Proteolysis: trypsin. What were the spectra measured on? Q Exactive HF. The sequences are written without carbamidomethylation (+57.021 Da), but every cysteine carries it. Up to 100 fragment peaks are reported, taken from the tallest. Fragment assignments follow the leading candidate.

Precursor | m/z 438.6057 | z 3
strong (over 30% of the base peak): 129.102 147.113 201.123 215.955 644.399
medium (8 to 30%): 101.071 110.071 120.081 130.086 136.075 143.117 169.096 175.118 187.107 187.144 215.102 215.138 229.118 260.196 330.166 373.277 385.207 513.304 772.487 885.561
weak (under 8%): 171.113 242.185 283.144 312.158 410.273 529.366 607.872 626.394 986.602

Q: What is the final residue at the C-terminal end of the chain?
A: The residue is lysine (K).

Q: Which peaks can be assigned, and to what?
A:
m/z 147.113: y1 +K
m/z 260.196: y2 +I
m/z 373.277: y3 +I
m/z 187.144: y3^2
m/z 529.366: y5 +GV
m/z 644.399: y6 +N[Deamidated]
m/z 772.487: y7 +K
m/z 885.561: y8 +L
m/z 607.872: y11^2 +DIT
m/z 215.102: b2 +VD
m/z 129.102: y1-18
m/z 130.086: y1-17
m/z 242.185: y2-18
m/z 187.107: a2
m/z 330.166: int. DIT
m/z 385.207: int. N[Deamidated]GVI

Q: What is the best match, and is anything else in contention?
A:
1. VDITLKN[Deamidated]GVIIK [0.99]

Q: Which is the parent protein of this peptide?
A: Major cell-surface adhesin PAc (pac, P11657), residues 1405 to 1416 (other genes whose proteins hold it: 4).

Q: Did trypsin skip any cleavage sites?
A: Yes, 1; the enzyme did not cut after K6.

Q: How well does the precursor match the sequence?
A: Compared with the calculated m/z (438.6061), the error amounts to -1.0 ppm.